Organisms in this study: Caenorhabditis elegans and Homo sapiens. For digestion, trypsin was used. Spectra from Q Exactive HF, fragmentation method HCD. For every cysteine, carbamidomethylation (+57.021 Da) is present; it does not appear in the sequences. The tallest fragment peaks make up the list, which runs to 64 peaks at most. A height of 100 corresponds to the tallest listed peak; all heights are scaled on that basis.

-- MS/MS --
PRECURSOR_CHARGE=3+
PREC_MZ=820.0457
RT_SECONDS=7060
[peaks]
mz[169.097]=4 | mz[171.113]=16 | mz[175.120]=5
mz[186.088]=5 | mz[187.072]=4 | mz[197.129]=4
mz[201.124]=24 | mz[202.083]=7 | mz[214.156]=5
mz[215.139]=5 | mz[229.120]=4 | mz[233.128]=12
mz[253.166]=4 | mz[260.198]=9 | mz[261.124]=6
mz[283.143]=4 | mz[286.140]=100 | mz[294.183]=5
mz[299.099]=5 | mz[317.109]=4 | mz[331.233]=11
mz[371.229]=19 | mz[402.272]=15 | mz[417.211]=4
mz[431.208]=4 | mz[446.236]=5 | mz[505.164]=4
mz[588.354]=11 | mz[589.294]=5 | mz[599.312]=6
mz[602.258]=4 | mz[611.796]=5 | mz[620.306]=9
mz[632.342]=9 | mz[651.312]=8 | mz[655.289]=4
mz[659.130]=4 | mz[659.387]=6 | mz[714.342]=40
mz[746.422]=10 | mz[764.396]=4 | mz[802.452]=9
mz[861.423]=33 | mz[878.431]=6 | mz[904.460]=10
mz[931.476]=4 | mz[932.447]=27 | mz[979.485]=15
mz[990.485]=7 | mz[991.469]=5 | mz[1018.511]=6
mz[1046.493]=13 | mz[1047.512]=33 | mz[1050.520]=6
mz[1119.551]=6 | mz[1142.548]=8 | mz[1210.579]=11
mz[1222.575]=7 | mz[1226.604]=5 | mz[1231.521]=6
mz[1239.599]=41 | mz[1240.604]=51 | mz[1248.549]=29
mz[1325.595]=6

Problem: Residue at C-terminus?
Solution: Lysine [K].

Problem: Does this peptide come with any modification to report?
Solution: Nope.

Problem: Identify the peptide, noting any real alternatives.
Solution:
  IREAEDFANSDYGEDSAWAALK | 99%

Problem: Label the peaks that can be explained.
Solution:
* 253.166 = b2-NH3
* 260.198 = y2
* 299.099 = int NSD-H2O
* 317.109 = int NSD
* 331.233 = y3
* 402.272 = y4
* 431.208 = b7^2
* 588.354 = y5
* 599.312 = b5
* 659.387 = y6
* 714.342 = b6
* 746.422 = y7
* 861.423 = b7
* 932.447 = b8
* 990.485 = y9
* 1046.493 = b9
* 1047.512 = y10
* 1210.579 = y11
* 1231.521 = b11-NH3
* 1248.549 = b11
* 1325.595 = y12
Likely interfering peptide: VADIPYTNINNEFK (2+, m/z 819.41): b2 171.113, b3 286.140, y2 294.183, y5 651.312, y6 764.396, y7 878.431, y8 979.485, y9 1142.548, y10 1239.599